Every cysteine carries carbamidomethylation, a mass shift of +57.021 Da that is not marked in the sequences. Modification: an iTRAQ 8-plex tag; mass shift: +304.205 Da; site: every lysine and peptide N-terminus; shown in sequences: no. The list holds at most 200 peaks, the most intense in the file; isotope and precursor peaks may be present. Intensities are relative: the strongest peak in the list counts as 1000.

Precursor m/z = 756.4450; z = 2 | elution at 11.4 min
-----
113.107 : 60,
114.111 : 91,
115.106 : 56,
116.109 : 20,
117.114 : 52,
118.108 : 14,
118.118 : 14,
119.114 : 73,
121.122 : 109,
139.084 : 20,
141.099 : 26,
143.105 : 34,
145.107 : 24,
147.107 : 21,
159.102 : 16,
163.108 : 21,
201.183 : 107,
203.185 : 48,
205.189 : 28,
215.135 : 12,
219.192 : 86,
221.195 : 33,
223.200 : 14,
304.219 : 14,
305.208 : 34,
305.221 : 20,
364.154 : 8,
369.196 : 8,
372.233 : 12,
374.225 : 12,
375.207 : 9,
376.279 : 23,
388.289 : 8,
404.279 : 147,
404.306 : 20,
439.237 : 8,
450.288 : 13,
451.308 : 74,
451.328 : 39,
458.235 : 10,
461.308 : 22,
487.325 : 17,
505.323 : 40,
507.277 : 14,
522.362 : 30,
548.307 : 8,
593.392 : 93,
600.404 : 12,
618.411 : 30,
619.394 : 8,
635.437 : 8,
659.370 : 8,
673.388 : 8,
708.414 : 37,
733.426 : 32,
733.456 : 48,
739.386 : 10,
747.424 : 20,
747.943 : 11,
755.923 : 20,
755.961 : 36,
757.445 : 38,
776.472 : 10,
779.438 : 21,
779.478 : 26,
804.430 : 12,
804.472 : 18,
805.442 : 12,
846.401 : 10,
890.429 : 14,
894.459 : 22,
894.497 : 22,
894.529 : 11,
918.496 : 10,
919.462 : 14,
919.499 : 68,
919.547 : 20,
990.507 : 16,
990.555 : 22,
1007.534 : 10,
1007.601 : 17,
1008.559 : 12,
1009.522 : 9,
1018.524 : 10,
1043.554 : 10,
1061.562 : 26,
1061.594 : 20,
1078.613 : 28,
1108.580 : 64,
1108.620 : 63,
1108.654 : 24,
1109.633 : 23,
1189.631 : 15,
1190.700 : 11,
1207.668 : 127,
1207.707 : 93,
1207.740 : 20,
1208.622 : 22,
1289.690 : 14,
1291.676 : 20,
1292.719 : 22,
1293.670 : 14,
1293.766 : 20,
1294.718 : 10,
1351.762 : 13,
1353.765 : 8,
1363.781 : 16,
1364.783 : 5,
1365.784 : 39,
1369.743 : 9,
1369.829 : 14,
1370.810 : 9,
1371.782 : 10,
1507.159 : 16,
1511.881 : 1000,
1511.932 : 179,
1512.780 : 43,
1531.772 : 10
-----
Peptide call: VTLDADAAK (confidence 0.99)
Mods: only the fixed ones; Formula: C52[13C]14H114N16[15N]2O21; Intensity explained: 50%; Cleavages seen: 8 of 8; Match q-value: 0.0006
Annotated peaks:
- 1511.881: precursor
- 404.279: b1
- 121.122: tag reporter
- 593.392: y3
- 114.111: tag reporter
- 119.114: tag reporter
- 919.499: b6
- 1108.620: y8
- 113.107: tag reporter
- 115.106: tag reporter
- 117.114: tag reporter
- 505.323: b2
- 708.414: y4
- 733.426: b4
- 618.411: b3
- 522.362: y2
- 376.279: a1
- 1109.633: y8 13C
- 894.497: y6
- 990.555: b7
- 116.109: tag reporter
- 1061.594: b8
- 804.472: b5
- 487.325: b2-H2O
- 118.108: tag reporter
- 118.118: tag reporter
- 600.404: b3-H2O
- 747.943: precursor-NH3++
- 1043.554: b8-H2O
- 439.237: y6-NH3++

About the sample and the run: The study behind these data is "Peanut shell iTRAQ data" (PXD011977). The sample was taken from Arachis hypogaea. The sample: run type: fraction series; material: shell; extract: high-pH reversed-phase peptide fraction; itraq channels: mixed treatment conditions. Protein cleavage by trypsin. Measured on TripleTOF 5600.